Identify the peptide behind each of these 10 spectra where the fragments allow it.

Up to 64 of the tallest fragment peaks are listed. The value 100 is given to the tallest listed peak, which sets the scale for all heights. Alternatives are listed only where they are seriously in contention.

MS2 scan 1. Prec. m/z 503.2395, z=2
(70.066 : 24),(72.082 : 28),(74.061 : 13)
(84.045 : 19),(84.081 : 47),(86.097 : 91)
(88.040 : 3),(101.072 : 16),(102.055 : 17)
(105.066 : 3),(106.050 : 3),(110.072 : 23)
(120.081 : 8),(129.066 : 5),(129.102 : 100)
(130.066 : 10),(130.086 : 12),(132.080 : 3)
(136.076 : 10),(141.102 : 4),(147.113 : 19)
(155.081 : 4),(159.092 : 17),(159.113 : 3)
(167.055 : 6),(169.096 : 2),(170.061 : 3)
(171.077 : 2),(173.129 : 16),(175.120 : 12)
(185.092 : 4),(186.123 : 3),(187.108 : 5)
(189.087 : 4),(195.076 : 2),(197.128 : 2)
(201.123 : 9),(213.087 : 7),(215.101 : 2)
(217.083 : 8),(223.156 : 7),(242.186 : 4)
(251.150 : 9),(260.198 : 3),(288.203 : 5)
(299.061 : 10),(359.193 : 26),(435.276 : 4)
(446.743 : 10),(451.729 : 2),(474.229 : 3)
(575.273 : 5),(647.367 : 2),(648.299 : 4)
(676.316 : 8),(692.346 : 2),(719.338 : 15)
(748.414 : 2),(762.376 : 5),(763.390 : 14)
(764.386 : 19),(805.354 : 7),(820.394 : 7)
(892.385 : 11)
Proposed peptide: LSETTDPDK - 99%
Identified fragments: y1 147.113, y3 359.193, y4 474.229, y5 575.273, y6 676.316, y7 805.354, y8 892.385, b2 201.123, y1-H2O 129.102, y1-NH3 130.086, a2 173.129, P immonium 70.066, T immonium 74.061, E-H2O immonium 84.045, K-NH3 immonium 84.081, L/I immonium 86.097, D immonium 88.040, E immonium 102.055

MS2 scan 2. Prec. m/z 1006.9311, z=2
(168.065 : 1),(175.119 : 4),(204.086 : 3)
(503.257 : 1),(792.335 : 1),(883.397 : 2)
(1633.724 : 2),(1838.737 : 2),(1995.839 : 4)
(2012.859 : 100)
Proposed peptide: YSEEANRIEEC(cam)EQAER - 90%
Identified fragments: y1 175.119, y4 503.257, y6 792.335, y13 1633.724, b15 1838.737, prec 2012.859

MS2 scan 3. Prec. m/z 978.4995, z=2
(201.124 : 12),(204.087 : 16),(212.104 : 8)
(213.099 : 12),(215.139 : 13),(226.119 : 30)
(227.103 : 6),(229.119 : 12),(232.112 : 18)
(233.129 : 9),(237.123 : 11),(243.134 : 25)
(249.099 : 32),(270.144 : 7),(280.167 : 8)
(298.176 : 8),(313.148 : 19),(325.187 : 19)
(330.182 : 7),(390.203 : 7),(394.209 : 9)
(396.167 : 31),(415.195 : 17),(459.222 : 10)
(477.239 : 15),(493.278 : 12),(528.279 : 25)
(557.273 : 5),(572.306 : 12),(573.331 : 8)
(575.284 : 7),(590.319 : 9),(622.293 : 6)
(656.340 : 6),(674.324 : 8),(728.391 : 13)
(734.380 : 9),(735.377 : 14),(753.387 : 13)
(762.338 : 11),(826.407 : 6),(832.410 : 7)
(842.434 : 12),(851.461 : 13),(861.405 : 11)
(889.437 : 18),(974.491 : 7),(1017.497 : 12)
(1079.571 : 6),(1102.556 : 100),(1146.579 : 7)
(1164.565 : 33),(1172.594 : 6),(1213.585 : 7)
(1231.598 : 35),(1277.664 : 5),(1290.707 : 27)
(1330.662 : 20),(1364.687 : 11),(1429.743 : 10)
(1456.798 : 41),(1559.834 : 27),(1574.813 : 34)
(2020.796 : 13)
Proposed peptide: FSFPLSLFQGSGDGVEIR - 90%
Identified fragments: y5 573.331, y8 832.410, y9 889.437, y10 1017.497, y11 1164.565, y12 1277.664, y13 1364.687, y15 1574.813, y13-NH3++ 674.324

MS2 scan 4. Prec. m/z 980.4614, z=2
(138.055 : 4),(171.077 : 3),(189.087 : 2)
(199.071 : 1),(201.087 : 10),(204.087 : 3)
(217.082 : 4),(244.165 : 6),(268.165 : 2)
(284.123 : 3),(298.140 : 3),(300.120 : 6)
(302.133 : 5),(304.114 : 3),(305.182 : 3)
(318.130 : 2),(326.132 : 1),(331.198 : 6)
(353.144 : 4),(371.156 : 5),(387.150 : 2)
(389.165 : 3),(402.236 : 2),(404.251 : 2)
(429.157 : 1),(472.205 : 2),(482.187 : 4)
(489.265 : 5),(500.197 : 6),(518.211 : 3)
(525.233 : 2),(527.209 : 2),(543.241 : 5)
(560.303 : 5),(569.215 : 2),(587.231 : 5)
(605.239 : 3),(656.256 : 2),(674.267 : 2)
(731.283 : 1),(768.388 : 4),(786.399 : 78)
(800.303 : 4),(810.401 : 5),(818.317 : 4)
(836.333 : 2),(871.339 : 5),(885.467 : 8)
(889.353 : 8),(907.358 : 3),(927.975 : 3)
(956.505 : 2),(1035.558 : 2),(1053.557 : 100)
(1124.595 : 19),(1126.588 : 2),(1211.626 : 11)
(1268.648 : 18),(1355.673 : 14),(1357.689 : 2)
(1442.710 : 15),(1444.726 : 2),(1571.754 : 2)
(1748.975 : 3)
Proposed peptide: AETSESSGSAPAVPEASASPK - 99%
Identified fragments: y2 244.165, y3 331.198, y4 402.236, y5 489.265, y6 560.303, y8 786.399, y9 885.467, y10 956.505, y11 1053.557, y12 1124.595, y13 1211.626, y14 1268.648, y15 1355.673, y16 1442.710, y17 1571.754, b2 201.087, b3 302.133, b4 389.165, b5 518.211, b6 605.239, b9 836.333, b10 907.358, y8-H2O 768.388, b3-H2O 284.123, b4-H2O 371.156, b5-H2O 500.197, b6-H2O 587.231, b7-H2O 674.267, b8-H2O 731.283, b9-H2O 818.317, b10-H2O 889.353, internal TS-H2O 171.077, internal TS 189.087, internal SE-H2O 199.071, internal SE 217.082, internal PAV 268.165, internal PEA 298.140, internal ETS-H2O 300.120, internal SES 304.114, internal ETS 318.130, internal PEASAS 543.241

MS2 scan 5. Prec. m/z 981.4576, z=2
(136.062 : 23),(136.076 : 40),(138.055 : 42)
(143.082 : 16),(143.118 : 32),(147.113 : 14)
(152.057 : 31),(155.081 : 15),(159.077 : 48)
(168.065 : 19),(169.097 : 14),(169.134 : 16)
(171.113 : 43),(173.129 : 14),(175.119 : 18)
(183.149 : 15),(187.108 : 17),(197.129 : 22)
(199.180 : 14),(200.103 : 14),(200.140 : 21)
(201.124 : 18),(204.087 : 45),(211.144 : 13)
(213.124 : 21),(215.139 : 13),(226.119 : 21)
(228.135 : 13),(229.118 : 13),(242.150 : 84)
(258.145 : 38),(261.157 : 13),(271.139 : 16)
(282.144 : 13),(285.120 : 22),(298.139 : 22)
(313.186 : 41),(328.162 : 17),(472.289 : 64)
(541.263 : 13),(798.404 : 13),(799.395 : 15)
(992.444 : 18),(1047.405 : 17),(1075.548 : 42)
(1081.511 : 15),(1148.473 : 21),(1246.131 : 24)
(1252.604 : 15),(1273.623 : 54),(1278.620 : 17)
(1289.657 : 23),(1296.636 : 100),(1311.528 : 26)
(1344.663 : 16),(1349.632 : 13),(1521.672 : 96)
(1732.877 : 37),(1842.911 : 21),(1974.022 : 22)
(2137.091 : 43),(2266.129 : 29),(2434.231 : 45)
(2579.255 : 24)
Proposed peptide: GIAAQPLYTGYC(cam)NYENK - 99%
Identified fragments: y1 147.113, y2 261.157, y8 1047.405, y9 1148.473, y10 1311.528, y12 1521.672, b2 171.113, b3 242.150, b4 313.186, a2 143.118, internal AAQ 271.139, Y immonium 136.076

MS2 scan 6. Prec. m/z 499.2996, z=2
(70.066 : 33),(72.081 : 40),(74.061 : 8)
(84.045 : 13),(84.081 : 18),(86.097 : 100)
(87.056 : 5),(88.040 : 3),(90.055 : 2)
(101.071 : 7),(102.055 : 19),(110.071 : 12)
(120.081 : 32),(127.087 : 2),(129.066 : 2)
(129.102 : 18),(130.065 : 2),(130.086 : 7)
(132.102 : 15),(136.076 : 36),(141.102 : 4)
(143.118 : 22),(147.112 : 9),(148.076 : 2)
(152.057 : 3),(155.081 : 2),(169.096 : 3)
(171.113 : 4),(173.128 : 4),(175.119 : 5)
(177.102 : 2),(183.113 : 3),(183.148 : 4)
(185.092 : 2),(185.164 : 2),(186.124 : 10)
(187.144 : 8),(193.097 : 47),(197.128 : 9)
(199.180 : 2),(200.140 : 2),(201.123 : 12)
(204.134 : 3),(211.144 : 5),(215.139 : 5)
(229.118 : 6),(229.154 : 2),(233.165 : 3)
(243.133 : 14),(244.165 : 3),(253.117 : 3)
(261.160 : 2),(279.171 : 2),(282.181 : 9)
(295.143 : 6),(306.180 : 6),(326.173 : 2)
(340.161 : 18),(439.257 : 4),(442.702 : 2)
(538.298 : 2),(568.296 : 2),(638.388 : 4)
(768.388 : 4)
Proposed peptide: no reliable match

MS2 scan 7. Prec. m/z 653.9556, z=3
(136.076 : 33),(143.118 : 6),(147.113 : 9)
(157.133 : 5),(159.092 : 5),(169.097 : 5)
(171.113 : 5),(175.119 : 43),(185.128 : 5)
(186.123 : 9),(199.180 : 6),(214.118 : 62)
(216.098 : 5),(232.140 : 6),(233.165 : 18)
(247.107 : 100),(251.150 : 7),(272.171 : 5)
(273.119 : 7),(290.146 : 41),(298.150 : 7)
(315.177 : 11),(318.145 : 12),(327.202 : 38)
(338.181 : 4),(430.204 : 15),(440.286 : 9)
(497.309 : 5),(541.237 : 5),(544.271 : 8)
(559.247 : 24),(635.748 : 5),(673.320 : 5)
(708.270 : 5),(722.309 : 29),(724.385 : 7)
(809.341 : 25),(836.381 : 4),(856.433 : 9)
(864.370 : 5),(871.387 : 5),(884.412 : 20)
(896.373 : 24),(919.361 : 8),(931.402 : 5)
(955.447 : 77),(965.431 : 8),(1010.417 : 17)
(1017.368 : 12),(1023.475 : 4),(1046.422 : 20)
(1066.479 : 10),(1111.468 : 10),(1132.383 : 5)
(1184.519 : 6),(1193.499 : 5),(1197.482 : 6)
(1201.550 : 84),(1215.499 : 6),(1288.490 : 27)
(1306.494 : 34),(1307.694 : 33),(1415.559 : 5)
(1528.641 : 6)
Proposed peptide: none found

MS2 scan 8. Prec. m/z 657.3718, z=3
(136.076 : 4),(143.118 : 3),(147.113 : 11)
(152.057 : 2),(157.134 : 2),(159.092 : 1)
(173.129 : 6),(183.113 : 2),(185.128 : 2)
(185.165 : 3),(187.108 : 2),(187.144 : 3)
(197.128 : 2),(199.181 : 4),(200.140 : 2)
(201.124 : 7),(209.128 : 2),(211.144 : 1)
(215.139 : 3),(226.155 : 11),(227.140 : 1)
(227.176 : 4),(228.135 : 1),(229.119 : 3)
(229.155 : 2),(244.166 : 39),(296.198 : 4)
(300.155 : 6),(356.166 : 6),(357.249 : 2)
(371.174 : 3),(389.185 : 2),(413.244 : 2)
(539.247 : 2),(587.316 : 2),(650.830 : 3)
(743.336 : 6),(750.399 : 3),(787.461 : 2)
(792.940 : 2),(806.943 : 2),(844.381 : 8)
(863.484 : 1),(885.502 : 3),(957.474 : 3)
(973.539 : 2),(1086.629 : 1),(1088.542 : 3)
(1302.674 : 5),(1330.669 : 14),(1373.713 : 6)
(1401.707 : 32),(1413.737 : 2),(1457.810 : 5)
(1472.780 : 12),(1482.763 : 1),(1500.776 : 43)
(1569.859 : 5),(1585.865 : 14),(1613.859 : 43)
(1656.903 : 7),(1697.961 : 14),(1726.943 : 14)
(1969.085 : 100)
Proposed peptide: none found

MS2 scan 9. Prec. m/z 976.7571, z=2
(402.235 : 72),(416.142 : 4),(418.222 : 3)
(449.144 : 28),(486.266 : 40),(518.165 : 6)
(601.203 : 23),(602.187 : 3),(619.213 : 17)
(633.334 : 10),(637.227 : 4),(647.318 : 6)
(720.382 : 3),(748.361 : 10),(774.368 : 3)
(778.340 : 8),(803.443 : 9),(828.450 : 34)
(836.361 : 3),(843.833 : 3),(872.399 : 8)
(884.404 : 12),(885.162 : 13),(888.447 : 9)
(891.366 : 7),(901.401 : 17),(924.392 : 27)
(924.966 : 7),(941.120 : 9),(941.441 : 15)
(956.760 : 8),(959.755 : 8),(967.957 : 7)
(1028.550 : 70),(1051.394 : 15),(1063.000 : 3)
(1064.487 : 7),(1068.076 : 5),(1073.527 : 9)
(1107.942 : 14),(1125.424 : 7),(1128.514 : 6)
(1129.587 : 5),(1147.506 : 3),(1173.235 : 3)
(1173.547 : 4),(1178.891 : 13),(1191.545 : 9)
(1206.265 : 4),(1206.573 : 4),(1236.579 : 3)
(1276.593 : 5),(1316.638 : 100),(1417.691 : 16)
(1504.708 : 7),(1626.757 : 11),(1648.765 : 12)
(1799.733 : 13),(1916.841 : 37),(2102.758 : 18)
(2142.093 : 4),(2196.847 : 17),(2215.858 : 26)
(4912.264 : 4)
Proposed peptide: not identified

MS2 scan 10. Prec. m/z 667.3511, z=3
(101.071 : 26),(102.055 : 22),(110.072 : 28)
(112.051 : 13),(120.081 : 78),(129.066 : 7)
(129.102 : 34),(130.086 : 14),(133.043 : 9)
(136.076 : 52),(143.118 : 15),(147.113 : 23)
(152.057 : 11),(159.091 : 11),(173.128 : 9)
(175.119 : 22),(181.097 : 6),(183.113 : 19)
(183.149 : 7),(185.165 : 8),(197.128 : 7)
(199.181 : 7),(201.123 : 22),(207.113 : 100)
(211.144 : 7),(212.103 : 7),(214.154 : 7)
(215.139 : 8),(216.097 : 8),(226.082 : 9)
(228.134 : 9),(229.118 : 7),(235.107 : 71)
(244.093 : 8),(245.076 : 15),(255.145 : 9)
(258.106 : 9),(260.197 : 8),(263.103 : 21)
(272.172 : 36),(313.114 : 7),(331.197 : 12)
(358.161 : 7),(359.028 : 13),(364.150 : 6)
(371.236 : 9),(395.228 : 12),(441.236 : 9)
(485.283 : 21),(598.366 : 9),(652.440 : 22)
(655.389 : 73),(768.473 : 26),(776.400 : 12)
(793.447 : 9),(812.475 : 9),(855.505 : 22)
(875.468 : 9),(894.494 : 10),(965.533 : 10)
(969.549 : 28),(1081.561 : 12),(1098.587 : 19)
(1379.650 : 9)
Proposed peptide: unknown

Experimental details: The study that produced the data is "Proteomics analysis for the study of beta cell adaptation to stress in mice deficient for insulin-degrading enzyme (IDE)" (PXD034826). Sample: Mus musculus. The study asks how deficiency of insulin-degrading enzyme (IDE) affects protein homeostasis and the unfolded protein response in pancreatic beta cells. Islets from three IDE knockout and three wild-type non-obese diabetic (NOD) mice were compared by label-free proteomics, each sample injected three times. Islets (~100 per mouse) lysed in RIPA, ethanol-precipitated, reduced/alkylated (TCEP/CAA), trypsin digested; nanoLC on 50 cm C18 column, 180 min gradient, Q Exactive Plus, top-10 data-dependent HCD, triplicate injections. The protease here was trypsin. Note that fragments of known charge are reported as if singly charged.